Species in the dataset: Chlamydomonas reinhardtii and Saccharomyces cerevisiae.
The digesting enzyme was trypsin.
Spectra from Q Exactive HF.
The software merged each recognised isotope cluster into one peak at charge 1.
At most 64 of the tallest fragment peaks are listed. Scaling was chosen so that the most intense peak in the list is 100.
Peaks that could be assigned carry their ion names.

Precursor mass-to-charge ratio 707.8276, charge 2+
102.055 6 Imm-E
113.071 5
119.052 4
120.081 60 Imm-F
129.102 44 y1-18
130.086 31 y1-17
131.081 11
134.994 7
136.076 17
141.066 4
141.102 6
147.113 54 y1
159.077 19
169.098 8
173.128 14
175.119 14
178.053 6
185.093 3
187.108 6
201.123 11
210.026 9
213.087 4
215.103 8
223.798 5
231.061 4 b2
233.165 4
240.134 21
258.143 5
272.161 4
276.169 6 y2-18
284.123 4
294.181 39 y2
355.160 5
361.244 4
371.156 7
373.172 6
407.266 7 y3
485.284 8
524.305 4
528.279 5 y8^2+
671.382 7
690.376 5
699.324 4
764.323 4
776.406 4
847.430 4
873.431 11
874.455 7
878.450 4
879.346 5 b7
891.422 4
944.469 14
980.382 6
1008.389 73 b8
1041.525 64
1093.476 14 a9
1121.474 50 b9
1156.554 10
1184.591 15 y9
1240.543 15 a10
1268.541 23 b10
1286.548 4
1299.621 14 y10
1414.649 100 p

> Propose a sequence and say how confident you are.
DDEERFSELFK [0.99]

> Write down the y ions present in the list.
y1, y2, y3, y8, y9 and y10.

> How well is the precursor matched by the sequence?
The mass error is -0.4 ppm, as the calculated m/z is 707.8279.

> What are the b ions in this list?
b2, b7, b8, b9 and b10.